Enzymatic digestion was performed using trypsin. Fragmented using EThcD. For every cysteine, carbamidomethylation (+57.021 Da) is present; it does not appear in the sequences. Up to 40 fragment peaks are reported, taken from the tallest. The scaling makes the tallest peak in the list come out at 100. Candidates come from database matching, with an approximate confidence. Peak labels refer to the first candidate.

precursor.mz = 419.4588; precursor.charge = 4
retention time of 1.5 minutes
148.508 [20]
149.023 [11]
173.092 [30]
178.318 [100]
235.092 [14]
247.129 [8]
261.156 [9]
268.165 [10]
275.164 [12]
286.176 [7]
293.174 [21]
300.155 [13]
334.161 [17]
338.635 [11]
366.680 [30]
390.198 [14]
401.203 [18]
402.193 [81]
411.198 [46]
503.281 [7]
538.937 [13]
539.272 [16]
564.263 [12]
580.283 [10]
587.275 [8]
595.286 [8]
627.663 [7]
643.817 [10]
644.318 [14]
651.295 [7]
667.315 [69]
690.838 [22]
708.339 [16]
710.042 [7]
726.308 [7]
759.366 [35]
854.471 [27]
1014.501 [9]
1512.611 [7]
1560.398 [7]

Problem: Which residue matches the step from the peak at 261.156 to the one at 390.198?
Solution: Delta = 129.042; match: glutamate (E) (residue mass 129.043).

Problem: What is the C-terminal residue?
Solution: R, that is, arginine.

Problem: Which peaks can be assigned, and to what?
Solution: 595.29 [y9^2]; 587.28 [z9^2]; 643.82 [z10^2]; 708.34 [z11^2]; 261.16 [c2]; 390.20 [c3]; 503.28 [c4]; 854.47 [c7]; 1014.50 [c8]; 690.84 [c11^2]; 759.37 [c12^2]; 644.32 [z10^2 iso1]

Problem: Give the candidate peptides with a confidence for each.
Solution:
- DKEIITHCQTHHR, near certain, 99%